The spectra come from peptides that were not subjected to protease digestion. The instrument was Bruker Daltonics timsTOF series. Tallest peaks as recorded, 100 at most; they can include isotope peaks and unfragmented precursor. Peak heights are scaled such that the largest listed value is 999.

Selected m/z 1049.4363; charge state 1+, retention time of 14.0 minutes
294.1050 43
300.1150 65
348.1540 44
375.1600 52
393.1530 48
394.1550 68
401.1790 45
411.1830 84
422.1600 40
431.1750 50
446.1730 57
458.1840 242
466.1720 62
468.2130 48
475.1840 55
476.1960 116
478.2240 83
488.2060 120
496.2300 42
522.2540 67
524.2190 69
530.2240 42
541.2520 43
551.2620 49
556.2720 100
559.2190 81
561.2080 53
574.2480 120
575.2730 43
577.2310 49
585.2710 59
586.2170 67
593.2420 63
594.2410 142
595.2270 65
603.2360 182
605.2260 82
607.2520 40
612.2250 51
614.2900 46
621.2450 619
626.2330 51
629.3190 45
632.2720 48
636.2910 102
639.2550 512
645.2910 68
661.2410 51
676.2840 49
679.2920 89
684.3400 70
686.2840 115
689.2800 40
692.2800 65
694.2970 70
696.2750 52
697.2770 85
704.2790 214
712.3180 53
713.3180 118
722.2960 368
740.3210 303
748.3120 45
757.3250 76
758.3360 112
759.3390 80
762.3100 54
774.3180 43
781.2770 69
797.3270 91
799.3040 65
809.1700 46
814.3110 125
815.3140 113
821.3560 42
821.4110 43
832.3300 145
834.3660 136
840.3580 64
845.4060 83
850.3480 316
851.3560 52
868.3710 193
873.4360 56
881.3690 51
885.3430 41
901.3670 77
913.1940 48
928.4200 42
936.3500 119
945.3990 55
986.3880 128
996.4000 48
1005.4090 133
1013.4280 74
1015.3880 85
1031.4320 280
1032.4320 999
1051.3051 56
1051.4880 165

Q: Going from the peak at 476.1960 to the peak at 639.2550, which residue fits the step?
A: The spacing of 163.0590 matches tyrosine (Y), whose residue mass is 163.0633.

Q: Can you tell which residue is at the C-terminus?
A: Residue: tyrosine (Y).

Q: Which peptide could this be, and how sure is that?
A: DTTGTYTQY
Est. probability: 0.99

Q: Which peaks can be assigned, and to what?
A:
m/z 1032.4320: p-NH3
m/z 621.2450: b6-H2O
m/z 639.2550: b6
m/z 722.2960: b7-H2O
m/z 850.3480: b8-H2O
m/z 740.3210: b7
m/z 1031.4320: p-H2O
m/z 458.1840: b5-H2O
m/z 868.3710: b8
m/z 574.2480: y4
m/z 476.1960: b5
m/z 411.1830: y3
m/z 840.3580: a8
m/z 712.3180: a7
m/z 851.3560: b8-H2O M+1
m/z 375.1600: b4

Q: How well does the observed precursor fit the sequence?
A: The calculated m/z equals 1049.4422; accordingly, the error equals -5.6 ppm.

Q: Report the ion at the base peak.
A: The peak at m/z 1032.4320 is assigned to p-NH3, which represents the whole peptide after loss of ammonia.

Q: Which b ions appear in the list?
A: b4, b5, b6, b7 and b8.